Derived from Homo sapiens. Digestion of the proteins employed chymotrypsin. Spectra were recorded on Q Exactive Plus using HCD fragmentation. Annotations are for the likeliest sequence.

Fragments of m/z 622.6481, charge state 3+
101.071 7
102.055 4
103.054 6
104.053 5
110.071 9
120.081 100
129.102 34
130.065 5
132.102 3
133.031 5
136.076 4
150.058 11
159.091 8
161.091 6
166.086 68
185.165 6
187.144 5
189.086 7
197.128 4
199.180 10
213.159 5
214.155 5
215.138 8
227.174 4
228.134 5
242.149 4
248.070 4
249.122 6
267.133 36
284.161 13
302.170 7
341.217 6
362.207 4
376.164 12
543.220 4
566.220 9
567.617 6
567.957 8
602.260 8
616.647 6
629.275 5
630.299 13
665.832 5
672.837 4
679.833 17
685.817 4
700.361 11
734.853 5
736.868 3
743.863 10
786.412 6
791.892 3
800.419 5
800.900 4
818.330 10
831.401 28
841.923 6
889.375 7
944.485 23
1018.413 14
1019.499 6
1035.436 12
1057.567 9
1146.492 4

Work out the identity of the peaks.
166.086	y1
267.133	y2
376.164	b3
602.260	b5
818.330	b7
889.375	b8
1018.413	b9
630.299	b11^2
679.833	b12^2
743.863	b13^2
249.122	y2-H2O
362.207	y3-H2O
734.853	b13-H2O^2
791.892	b14-NH3^2
841.923	b15-H2O^2
616.647	precursor-H2O^3
185.165	int LV-CO
187.144	int LT-CO
197.128	int LT-H2O
213.159	int LV
214.155	int QL-CO
215.138	int LT
228.134	int VQ
242.149	int QL
248.070	int SC(+57.02)
341.217	int LVQ
101.071	Imm-Q
102.055	Imm-E
120.081	Imm-F

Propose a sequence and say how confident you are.
KSC(+57.02)PETDAEKLVQLTF
Assignment confidence: firm, 99%

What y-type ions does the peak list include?
y1 and y2.

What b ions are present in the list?
b3, b5, b7, b8, b9, b11, b12 and b13.

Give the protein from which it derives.
Peroxisomal carnitine O-octanoyltransferase (CROT, Q9UKG9), residues 582 to 597.